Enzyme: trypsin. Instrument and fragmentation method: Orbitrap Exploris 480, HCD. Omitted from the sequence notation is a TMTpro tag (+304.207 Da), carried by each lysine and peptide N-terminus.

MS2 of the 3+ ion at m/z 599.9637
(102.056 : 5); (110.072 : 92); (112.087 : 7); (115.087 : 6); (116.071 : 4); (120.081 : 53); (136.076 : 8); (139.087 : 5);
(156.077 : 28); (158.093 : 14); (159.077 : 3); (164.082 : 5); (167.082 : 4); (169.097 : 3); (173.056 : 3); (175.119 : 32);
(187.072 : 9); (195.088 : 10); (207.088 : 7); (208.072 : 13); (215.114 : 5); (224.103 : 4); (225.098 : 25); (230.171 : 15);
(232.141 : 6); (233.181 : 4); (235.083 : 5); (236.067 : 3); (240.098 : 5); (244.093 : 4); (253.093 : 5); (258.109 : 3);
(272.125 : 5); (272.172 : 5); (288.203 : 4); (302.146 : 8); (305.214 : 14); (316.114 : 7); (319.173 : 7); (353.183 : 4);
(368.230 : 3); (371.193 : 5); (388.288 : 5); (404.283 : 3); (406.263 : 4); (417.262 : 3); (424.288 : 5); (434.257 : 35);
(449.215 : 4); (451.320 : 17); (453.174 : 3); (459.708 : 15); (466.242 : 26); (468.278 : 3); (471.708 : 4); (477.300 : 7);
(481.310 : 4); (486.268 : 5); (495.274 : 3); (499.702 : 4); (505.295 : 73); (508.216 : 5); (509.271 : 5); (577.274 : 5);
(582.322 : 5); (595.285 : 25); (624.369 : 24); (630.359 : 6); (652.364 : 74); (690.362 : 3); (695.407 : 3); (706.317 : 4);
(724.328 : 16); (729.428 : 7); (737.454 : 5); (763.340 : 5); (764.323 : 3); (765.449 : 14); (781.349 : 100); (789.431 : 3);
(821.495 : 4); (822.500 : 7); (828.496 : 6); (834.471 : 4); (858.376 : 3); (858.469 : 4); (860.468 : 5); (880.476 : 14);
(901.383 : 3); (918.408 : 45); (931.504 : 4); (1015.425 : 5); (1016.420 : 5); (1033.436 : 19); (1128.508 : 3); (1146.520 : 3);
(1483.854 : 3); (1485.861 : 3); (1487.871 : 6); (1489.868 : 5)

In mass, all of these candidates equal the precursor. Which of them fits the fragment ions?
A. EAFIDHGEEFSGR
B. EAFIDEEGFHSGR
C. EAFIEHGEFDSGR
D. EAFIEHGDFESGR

Option: A; peptide: EAFIDHGEEFSGR.

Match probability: 0.99
What each peak is:
102.056 imm(E)
110.072 imm(H)
112.087 imm(R-NH3)
120.081 imm(F)
158.093 y1-NH3
159.077 internal GE-CO
175.119 y1
187.072 internal GE
195.088 internal HG
215.114 y2-NH3
225.098 internal DH-CO
232.141 y2
253.093 internal DH
302.146 y3-NH3
305.214 tag ion
316.114 internal GEE
319.173 y3
406.263 a1
434.257 b1
449.215 y4-NH3
453.174 internal HGEE
459.708 y8^2+
466.242 y4
477.300 a2
505.295 b2
508.216 y9-H2O^2+
509.271 b6^2+
577.274 y5-H2O
595.285 y5
624.369 a3
652.364 b3
706.317 y6-H2O
724.328 y6
737.454 a4
763.340 y7-H2O
764.323 y7-NH3
765.449 b4
781.349 y7
880.476 b5
901.383 y8-NH3
918.408 y8
1015.425 y9-H2O
1016.420 y9-H2O M+1
1033.436 y9
1128.508 y10-H2O
1146.520 y10